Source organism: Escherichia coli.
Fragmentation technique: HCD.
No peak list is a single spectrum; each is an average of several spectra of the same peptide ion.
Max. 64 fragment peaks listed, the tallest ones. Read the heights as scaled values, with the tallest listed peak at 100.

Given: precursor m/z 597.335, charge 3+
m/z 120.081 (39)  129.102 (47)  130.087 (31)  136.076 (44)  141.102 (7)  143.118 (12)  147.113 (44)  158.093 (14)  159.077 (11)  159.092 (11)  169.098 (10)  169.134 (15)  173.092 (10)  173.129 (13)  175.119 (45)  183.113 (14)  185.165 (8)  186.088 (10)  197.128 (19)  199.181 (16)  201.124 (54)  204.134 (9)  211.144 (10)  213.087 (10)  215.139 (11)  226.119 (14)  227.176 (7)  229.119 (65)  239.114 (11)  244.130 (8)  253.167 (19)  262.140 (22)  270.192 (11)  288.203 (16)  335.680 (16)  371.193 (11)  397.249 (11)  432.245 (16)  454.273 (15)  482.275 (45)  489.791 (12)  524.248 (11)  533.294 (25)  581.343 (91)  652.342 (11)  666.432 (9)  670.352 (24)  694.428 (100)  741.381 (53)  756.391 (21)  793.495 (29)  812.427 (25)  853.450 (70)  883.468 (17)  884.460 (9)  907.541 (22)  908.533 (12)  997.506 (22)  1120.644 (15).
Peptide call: IRPDVIVNAAAHTAVDK
Probability: 0.99
Intensity explained: 63%
Bonds covered: 13 of 16
Residues whose order the peaks leave open: I1-R2, P3-D4, A14-V15
Annotation:
mz,ion
147.113,y1
262.140,y2
432.245,y4
533.294,y5
670.352,y6
335.680,y6++
741.381,y7
371.193,y7++
812.427,y8
883.468,y9
997.506,y10
270.192,b2
482.275,b4
581.343,b5
694.428,b6
793.495,b7
397.249,b7++
907.541,b8
454.273,b8++
489.791,b9++
1120.644,b11
129.102,y1-H2O
130.087,y1-NH3
244.130,y2-H2O
652.342,y6-H2O
253.167,b2-NH3
175.119,b3-H2O++
666.432,a6
158.093,int(NA-CO)
173.092,int(TA)
186.088,int(NA)
213.087,int(PD)
239.114,int(HT)
884.460,y9 M+1
908.533,b8 M+1